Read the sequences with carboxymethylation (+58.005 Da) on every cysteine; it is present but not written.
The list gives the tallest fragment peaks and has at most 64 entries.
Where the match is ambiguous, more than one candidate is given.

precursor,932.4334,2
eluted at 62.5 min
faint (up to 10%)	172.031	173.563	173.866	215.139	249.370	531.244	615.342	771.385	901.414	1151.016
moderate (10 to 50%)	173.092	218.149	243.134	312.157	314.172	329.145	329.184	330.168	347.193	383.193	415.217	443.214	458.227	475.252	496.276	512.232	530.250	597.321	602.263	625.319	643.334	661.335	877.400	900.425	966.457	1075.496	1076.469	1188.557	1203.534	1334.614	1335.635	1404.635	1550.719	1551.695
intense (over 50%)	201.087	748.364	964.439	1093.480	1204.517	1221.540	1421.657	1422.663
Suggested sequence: AELESLQESESWQEAK (99%)
Modifications: none
Chemical formula: C79H122N20O32
Calculated mass: 1862.8534 Da
Matched intensity: 84%
Backbone bonds with an ion: 13 of 15
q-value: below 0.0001
Neutral mass: 1862.852 Da
Annotated peaks: 173.092 a2; 201.087 b2; 215.139 int(EL-CO); 218.149 y2; 243.134 int(EL); 314.172 b3; 329.145 int(QEA); 329.184 y3-H2O; 330.168 y3-NH3; 347.193 y3; 415.217 a4; 443.214 b4; 458.227 y4-NH3; 475.252 y4; 512.232 b5-H2O; 530.250 b5; 602.263 y10-H2O++; 625.319 b6-H2O; 643.334 b6; 661.335 y5; 748.364 y6; 771.385 b7; 877.400 y7; 900.425 b8; 964.439 y8; 1076.469 y9-NH3; 1093.480 y9; 1203.534 b11; 1204.517 y10-NH3; 1221.540 y10; 1334.614 y11; 1404.635 y12-NH3; 1421.657 y12; 1422.663 y12 iso1; 1550.719 y13

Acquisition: Taxon: Sus scrofa. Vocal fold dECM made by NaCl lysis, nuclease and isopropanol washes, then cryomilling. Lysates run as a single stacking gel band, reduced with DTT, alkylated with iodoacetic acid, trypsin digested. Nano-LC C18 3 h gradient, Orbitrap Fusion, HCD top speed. Recorded for this sample: material: vocal fold; treatment: decellularized. Proteolytic enzyme: trypsin. Recorded on Orbitrap Fusion.